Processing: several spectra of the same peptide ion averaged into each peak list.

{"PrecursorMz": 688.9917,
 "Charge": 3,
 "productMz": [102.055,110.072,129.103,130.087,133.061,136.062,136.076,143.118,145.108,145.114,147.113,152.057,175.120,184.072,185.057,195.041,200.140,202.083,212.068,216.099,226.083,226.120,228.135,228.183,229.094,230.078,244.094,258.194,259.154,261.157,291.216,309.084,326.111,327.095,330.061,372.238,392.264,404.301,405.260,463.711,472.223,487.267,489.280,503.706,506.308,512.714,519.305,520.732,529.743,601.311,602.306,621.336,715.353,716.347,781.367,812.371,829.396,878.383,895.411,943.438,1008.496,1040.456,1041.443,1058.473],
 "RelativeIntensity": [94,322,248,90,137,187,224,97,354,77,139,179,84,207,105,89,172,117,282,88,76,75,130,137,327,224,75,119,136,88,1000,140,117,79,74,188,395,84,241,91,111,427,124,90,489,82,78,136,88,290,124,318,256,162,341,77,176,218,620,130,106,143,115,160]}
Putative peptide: [+144.1021]-INDNNNNNINC[+57.0215]DNTK[+144.1021]
Reliability: very high, 99%
Mods: an iTRAQ 4-plex tag on the N-terminus, carbamidomethylation on C11 and an iTRAQ 4-plex tag on K15
Explained intensity: 60%
Peak assignments: 291.216 (y1), 392.264 (y2), 506.308 (y3), 621.336 (y4), 781.367 (y5), 895.411 (y6), 1008.496 (y7), 258.194 (b1), 372.238 (b2), 487.267 (b3), 601.311 (b4), 715.353 (b5), 829.396 (b6), 943.438 (b7), 489.280 (y3-NH3), 878.383 (y6-NH3), 812.371 (b6-NH3), 1040.456 (b8-NH3), 200.140 (int. NI-CO), 202.083 (int. ND-CO), 216.099 (int. NT), 228.135 (int. NI), 229.094 (int. NN), 230.078 (int. ND), 145.108 (intact tag), 602.306 (b4 isotope), 716.347 (b5 isotope), 1041.443 (b8-NH3 isotope)

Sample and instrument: Sampled organism(s): Plasmodium falciparum. Ion dissociation was performed by HCD.